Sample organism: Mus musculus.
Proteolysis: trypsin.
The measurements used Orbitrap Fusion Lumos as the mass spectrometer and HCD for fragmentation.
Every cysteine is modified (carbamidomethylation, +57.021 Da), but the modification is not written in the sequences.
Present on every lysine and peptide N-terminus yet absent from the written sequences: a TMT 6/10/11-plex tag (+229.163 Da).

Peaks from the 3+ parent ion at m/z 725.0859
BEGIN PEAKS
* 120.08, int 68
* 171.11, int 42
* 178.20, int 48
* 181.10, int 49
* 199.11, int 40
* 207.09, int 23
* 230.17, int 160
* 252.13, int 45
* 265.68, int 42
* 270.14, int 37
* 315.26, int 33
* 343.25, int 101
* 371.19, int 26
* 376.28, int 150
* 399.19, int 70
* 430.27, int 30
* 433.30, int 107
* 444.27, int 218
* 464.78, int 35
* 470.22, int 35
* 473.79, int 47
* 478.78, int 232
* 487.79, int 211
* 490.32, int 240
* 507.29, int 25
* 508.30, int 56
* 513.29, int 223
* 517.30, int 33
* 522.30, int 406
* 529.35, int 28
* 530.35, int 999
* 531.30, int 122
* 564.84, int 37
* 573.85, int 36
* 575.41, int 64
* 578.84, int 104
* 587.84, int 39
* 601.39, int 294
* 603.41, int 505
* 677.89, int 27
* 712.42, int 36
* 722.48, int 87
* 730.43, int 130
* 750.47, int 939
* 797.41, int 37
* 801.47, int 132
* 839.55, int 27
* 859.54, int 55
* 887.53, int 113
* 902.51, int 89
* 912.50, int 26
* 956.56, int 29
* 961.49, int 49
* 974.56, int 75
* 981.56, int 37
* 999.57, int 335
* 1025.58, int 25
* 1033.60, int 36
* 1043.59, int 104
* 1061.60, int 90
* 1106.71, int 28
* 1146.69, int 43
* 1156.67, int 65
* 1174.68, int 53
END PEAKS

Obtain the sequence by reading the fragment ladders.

The precursor has m/z 725.0859 and charge 3+, which gives a neutral mass of 2172.236 Da.

Reading from the C-terminal end, the y series starts at water plus a proton (19.018):
y1 376.28: +357.26 = K(+229.16)
y2 433.30: +57.02 = G
y3 530.35: +97.05 = P
y4 601.39: +71.04 = A
y5 730.43: +129.04 = E
y6 801.47: +71.04 = A
y7 902.51: +101.04 = T
y8 999.57: +97.06 = P
MH+ - last y ion: 1173.67 = a gap (residues unknown)

b series (read from the N-terminus; start 1.007, a proton):
b1 343.25: +342.24 = L/I with the terminal +229.16
b2 490.32: +147.07 = F
b3 603.41: +113.09 = L/I
b4 750.47: +147.06 = F
b5 887.53: +137.06 = H
b6 974.56: +87.03 = S
b7 1061.60: +87.04 = S
b8 1174.68: +113.08 = L/I

For the matched peptide, LFIFHSSLPTAEAPGK, the calculated mass is 2172.235 Da. Note that the steps do not separate L from I.

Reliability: near certain, 99%
Interpreted peaks: 120.08 -> immonium F, 171.11 -> internal PT-CO, 181.10 -> internal PT-H2O, 199.11 -> internal PT, 230.17 -> tag ion, 252.13 -> internal PTA-H2O, 265.68 -> y3 2+, 270.14 -> internal PTA, 315.26 -> a1, 343.25 -> b1, 376.28 -> y1, 399.19 -> internal PTAE, 433.30 -> y2, 444.27 -> b5 2+, 470.22 -> internal PTAEA, 478.78 -> b6-H2O 2+, 487.79 -> b6 2+, 490.32 -> b2, 522.30 -> b7-H2O 2+, 530.35 -> y3, 531.30 -> b7 2+, 575.41 -> a3, 578.84 -> b8-H2O 2+, 587.84 -> b8 2+, 601.39 -> y4, 603.41 -> b3, 677.89 -> b10-H2O 2+, 712.42 -> y5-H2O, 722.48 -> a4, 730.43 -> y5, 750.47 -> b4, 801.47 -> y6, 859.54 -> a5, 887.53 -> b5, 902.51 -> y7, 956.56 -> b6-H2O, 974.56 -> b6, 981.56 -> y8-H2O, 999.57 -> y8, 1033.60 -> a7, 1043.59 -> b7-H2O, 1061.60 -> b7, 1146.69 -> a8, 1156.67 -> b8-H2O, 1174.68 -> b8